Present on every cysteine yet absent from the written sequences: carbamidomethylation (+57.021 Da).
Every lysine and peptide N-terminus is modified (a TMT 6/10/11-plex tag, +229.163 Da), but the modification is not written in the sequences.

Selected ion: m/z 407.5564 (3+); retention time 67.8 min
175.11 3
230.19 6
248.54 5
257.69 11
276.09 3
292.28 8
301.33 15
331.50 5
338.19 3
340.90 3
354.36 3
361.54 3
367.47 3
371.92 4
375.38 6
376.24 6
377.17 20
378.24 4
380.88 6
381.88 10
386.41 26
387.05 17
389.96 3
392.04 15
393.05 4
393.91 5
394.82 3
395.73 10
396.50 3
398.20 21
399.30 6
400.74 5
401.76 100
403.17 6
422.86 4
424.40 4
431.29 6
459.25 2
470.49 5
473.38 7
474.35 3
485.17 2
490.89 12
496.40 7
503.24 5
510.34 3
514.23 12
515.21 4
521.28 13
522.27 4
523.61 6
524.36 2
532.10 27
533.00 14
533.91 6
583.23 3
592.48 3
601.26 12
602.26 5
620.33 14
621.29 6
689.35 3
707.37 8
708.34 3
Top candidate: GFSVSHTTR [high]
Modified residues: only the fixed ones
Intensity explained: 45%
Bond coverage: 6 of 8
Observed mass: 1219.647 Da
Peptide ends: one end was not made by the enzyme
Residues the ladder does not order: G1-S3
Annotation:
175.11 y1
257.69 y4^2+
276.09 y2
292.28 y5-H2O^2+
301.33 y5^2+
377.17 y3
378.24 y3 isotope
401.76 precursor-H2O^3+
503.24 b3-H2O
514.23 y4
515.21 y4 isotope
521.28 b3
522.27 b3 isotope
601.26 y5
602.26 y5 isotope
620.33 b4
621.29 b4 isotope
707.37 b5
708.34 b5 isotope

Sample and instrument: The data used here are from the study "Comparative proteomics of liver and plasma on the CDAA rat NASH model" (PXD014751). The biological source of the sample is Rattus norvegicus. Recorded for this sample: strain: Han Wistar (RjHan:WI); time: 12 weeks on diet; diet: CDAA and CSAA animals mixed in one TMT plex. The enzyme used for digestion was trypsin. Spectra were recorded on Orbitrap Fusion Lumos using CID fragmentation. MS2 resolution: low (0.5 m/z tolerance).